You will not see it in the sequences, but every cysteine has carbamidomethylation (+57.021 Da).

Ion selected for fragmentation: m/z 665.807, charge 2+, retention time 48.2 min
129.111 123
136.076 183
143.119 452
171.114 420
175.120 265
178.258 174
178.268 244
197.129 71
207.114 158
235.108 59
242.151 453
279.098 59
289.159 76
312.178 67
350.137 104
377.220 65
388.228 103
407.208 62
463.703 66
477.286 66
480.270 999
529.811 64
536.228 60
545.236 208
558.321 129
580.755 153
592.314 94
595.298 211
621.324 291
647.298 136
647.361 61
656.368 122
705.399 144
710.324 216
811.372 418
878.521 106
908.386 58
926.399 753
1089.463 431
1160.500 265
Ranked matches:
#1 GLAYDTDDPAHR, probability 0.99
PTMs: none; Molecular formula: C56H83N17O21; Calculated monoisotopic mass: 1329.5949 Da; Explained intensity: 74%; Bond coverage: 9 of 11; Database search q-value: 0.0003; Precursor neutral mass: 1329.599 Da
Annotation:
m/z 136.076: Imm-Y
m/z 143.119: a2
m/z 171.114: b2
m/z 175.120: y1
m/z 207.114: internal AY-CO
m/z 235.108: internal AY
m/z 242.151: b3
m/z 279.098: internal YD
m/z 312.178: y2
m/z 350.137: internal AYD
m/z 463.703: y8 2+
m/z 480.270: y4
m/z 536.228: y9-H2O 2+
m/z 545.236: y9 2+
m/z 580.755: y10 2+
m/z 595.298: y5
m/z 710.324: y6
m/z 811.372: y7
m/z 908.386: y8-H2O
m/z 926.399: y8
m/z 1089.463: y9
m/z 1160.500: y10

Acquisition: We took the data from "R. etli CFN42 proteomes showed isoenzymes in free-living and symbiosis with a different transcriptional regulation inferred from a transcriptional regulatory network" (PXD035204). The origin of the sample is Rhizobium etli CFN 42. Experimental condition: strain: CFN42; material: bacteroids from root nodules; setting: symbiosis with Phaseolus vulgaris; time: 18 days post-inoculation. Proteins were proteolysed with trypsin. The instrument in this experiment was LTQ; ions were fragmented by HCD.